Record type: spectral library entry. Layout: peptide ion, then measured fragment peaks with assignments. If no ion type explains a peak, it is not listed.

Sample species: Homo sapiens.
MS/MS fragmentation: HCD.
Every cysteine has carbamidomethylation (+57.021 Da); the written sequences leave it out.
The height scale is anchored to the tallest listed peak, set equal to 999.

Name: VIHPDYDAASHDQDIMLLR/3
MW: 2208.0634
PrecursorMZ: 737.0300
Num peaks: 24
110.072 702 imm. H
136.077 48 imm. Y
175.120 214 y1
185.166 99 a2
213.087 27 internal PD
223.156 21 internal IH-CO
235.120 120 internal HP
251.152 133 internal IH
288.204 49 y2
332.209 240 b3-H2O
350.220 999 b3
401.292 113 y3
491.178 48 internal PDYD
532.331 125 y4
645.416 266 y5
760.438 39 y6
840.389 41 b7
888.495 179 y7
930.443 204 y16++
930.944 293 y16++ isotope
1003.533 238 y8
1140.596 121 y9
1227.628 42 y10
1228.629 46 y10 isotope
How sure: almost certain, 99%

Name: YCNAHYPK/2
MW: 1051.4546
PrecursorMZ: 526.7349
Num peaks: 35
110.071 102 imm. H
129.102 111 y1-H2O
130.086 50 y1-NH3
133.043 48 imm. C(cam)
136.076 999 imm. Y
147.113 108 y1
209.103 25 internal AH
226.154 76 y2-H2O
244.165 287 y2
273.135 33 internal HY-CO
275.080 26 internal CN
296.107 41 a2
301.129 91 internal HY
323.146 156 internal NAH
324.102 90 b2
346.118 35 internal CNA
372.166 56 internal AHY
407.229 121 y3
436.693 24 y7-NH3++
438.147 34 b3
445.203 75 y7++
483.177 82 internal CNAH
486.209 145 internal NAHY
509.190 17 b4
518.223 11 p-NH3++
544.291 34 y4
615.323 47 y5
618.246 105 a5
629.207 35 b5-NH3
646.240 166 b5
712.344 10 y6-NH3
729.366 139 y6
781.311 31 a6
809.305 34 b6
889.400 108 y7
How sure: almost certain, 99%

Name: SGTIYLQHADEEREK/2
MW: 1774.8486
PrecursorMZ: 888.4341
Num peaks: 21
228.098 81 b3-H2O
246.108 372 b3
331.197 146 a4
341.182 191 b4-H2O
359.192 182 b4
432.256 178 y3
504.243 418 b5-H2O
522.253 427 b5
617.328 190 b6-H2O
690.342 427 y5
709.339 218 y11++
805.362 154 y6
876.406 651 y7
879.418 464 p-H2O++
879.917 684 p-NH3++
1013.471 999 y8
1124.503 196 y9-NH3
1141.521 447 y9
1254.604 511 y10
1255.605 562 y10 isotope
1417.652 416 y11
How sure: almost certain, 99%

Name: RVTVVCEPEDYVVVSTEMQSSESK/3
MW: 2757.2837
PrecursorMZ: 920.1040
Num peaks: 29
129.103 92 y1-H2O
130.087 77 y1-NH3
136.076 999 imm. Y
147.113 85 y1
171.150 105 internal VV-CO
187.110 90 internal VS
199.145 107 internal VV
234.146 160 y2
342.132 392 internal PED
450.222 162 y4
456.295 177 b4
537.257 474 y5
555.359 547 b5
593.289 149 b10++
665.318 138 y6
674.815 355 b11++
724.357 155 b12++
773.882 146 b13++
796.357 494 y7
844.438 890 b7
925.403 430 y8
1026.440 572 y9
1070.529 121 b9
1113.467 982 y10
1185.556 664 b10
1212.539 968 y11
1311.610 591 y12
1348.628 541 b11
1447.693 380 b12
How sure: almost certain, 99%